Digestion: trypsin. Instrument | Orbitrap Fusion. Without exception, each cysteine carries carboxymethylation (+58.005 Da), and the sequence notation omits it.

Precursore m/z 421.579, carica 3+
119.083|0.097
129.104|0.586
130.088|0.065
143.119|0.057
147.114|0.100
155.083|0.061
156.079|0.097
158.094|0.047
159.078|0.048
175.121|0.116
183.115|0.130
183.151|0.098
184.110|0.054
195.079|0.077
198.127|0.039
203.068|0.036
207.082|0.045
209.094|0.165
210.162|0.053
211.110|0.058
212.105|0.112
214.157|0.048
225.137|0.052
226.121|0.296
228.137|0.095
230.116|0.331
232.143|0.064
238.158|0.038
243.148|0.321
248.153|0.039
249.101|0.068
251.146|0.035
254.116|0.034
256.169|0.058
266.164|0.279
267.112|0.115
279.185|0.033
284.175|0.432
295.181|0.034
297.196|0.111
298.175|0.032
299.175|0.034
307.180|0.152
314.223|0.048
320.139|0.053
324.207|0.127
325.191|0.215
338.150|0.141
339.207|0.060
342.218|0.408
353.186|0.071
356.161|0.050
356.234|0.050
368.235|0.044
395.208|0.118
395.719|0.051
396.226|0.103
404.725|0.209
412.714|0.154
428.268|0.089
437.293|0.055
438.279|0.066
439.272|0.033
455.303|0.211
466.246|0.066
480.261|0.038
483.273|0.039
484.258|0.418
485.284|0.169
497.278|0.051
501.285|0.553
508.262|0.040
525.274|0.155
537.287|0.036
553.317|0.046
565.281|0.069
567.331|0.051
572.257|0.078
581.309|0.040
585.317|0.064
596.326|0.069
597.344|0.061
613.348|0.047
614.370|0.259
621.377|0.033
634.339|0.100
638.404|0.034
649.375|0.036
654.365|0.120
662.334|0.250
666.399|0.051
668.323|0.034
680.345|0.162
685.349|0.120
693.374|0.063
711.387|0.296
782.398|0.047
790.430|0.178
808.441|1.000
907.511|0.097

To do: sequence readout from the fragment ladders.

Precursor: m/z 421.579; charge: 3+; neutral mass: 1261.715 Da.

y series, C-terminal residue first, counted from water plus a proton (19.018):
y1 147.114: +128.096 = K
y2 284.175: +137.061 = H
y4 484.258: +200.083 = a gap that fits A + E (order open)
y5 597.344: +113.086 = L/I
y6 654.365: +57.021 = G
y7 711.387: +57.022 = G
y8 808.441: +97.054 = P
y9 907.511: +99.070 = V
Last y ion to whole peptide (MH+): 355.21 = residues left unassigned

b series, N-terminal end first, starting from the mass of a proton (1.007):
b2 228.137: +227.130 = a gap that fits A + R, or L/I + N, or Q + V (order open)
b3 356.234: +128.097 = K
b4 455.303: +99.069 = V
b 666.399: +211.096 = a gap that fits N + P (order open)

So far the sequence reads <227.130>KVPGGL<200.083>HK, with masses in place of the unread parts. L stands for leucine or isoleucine, which have the same mass.

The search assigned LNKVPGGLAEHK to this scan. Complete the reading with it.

LN accounts for the 227.130 gap (calc. 227.127).
AE accounts for the 200.083 gap (calc. 200.080).
Peptide mass: 1261.714 Da (calculated).

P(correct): 0.99
Peaks accounted for: 129.104 is y1-H2O, 130.088 is y1-NH3, 147.114 is y1, 211.110 is b2-NH3, 212.105 is internal PGG, 228.137 is b2, 266.164 is y2-H2O, 284.175 is y2, 299.175 is y5++, 320.139 is internal AEH-H2O, 325.191 is b7-NH3++, 338.150 is internal AEH, 339.207 is b3-NH3, 342.218 is internal NKV, 356.234 is b3, 395.208 is y3-H2O, 395.719 is y8-H2O++, 396.226 is internal PGGLA, 404.725 is y8++, 437.293 is b4-H2O, 438.279 is b4-NH3, 439.272 is internal NKVP, 455.303 is b4, 466.246 is y4-H2O, 484.258 is y4, 525.274 is internal PGGLAE, 597.344 is y5, 638.404 is a7, 649.375 is b7-NH3, 654.365 is y6, 666.399 is b7, 693.374 is y7-H2O, 711.387 is y7, 790.430 is y8-H2O, 808.441 is y8, 907.511 is y9